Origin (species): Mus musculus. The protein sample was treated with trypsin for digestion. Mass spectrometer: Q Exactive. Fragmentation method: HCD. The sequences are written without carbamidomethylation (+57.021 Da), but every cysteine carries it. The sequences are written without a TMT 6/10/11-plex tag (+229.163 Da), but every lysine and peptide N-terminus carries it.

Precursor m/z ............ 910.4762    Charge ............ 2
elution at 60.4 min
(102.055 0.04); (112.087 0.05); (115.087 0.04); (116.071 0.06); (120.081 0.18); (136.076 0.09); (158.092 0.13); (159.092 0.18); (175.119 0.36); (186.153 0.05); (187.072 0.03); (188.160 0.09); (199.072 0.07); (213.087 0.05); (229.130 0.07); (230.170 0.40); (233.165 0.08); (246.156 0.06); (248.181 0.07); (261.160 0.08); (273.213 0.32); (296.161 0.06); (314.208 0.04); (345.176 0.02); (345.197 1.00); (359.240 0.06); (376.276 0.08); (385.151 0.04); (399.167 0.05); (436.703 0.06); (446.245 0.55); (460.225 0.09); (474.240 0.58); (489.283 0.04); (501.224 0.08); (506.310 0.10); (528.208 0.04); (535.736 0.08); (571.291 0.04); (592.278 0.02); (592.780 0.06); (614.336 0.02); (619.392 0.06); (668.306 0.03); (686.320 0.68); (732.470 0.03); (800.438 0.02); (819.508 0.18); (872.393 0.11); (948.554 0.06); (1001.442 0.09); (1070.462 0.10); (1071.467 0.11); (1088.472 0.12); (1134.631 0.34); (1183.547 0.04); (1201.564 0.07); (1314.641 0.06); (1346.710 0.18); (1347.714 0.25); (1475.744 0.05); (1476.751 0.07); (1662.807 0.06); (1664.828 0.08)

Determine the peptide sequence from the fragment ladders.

The neutral mass of the precursor (m/z 910.4762, 2+) is 1818.938 Da.

y-ion ladder, read starting at the C-terminus, from H2O plus a proton (19.018):
y1 175.119: +156.101 = R
y2 246.156: +71.037 = A
y3 359.240: +113.084 = L/I
y4 506.310: +147.070 = F
y5 619.392: +113.082 = L/I
y6 732.470: +113.078 = L/I
y7 819.508: +87.038 = S
y8 948.554: +129.046 = E
y9 1134.631: +186.077 = W
y11 1346.710: +212.079 = possibly D + P
y12 1475.744: +129.034 = E
Step from the final y ion to the whole peptide (MH+): 344.20 = D with the terminal +229.16

In the b series, reading runs from the N-terminus and begins at a proton (1.007):
b1 345.197: +344.190 = D with the terminal +229.16
b2 474.240: +129.043 = E
b3 571.291: +97.051 = P
b4 686.320: +115.029 = D
b5 872.393: +186.073 = W
b6 1001.442: +129.049 = E
b7 1088.472: +87.030 = S
b8 1201.564: +113.092 = L/I
b9 1314.641: +113.077 = L/I

The peptide DEPDWESLIFLAR is the match, with a theoretical mass of 1818.936 Da. Telling L from I takes more than these masses.

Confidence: almost certain, 99%
Fragment ions: 175.119 = y1; 246.156 = y2; 359.240 = y3; 506.310 = y4; 619.392 = y5; 732.470 = y6; 819.508 = y7; 948.554 = y8; 1134.631 = y9; 1346.710 = y11; 1475.744 = y12; 345.197 = b1; 474.240 = b2; 571.291 = b3; 686.320 = b4; 872.393 = b5; 1001.442 = b6; 1088.472 = b7; 1201.564 = b8; 1314.641 = b9; 158.092 = y1-NH3; 229.130 = y2-NH3; 489.283 = y4-NH3; 668.306 = b4-H2O; 1070.462 = b7-H2O; 1183.547 = b8-H2O; 446.245 = a2; 213.087 = int. PD; 233.165 = int. IF-CO; 261.160 = int. IF; 314.208 = int. SLI; 399.167 = int. PDW; 528.208 = int. EPDW; 102.055 = immonium E; 112.087 = immonium R-NH3; 120.081 = immonium F; 159.092 = immonium W; 230.170 = cleaved tag; 1071.467 = b7-H2O M+1; 1347.714 = y11 M+1; 1476.751 = y12 M+1